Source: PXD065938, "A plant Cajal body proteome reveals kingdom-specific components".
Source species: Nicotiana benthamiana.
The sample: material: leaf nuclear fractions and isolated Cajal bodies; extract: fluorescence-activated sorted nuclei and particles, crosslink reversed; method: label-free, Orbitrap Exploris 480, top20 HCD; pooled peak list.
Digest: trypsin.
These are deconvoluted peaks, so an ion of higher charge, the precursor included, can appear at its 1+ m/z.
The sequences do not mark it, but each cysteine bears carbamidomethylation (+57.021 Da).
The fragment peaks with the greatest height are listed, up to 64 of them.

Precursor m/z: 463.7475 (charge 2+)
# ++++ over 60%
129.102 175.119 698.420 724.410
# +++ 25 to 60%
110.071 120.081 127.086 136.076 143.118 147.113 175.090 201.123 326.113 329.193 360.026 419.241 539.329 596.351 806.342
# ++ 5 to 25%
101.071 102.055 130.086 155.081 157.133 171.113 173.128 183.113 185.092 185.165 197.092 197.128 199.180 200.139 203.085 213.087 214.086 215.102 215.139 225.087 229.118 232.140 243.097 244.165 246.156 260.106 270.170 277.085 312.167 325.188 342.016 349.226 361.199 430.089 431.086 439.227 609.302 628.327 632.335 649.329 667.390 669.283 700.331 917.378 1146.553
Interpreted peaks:
y1 +R	175.12
y2 +G	232.14
y3 +P	329.19
y5 +PI	539.33
y5++	270.17
y6 +G	596.35
y7 +A	667.39
y8 +G	724.41
b2 +AM	203.09
b3 +G	260.11
y3-NH3	312.17
a2	175.09
Candidate: AMGAGPIPGR
Confidence in the match: 99%
Formula: C39H67N13O11S | Precursor mass error: +0.1 ppm | Intensity explained: 29% | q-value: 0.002 | Precursor neutral mass: 925.480 Da | Order not fixed by the main ion series: A1-M2, P6-I7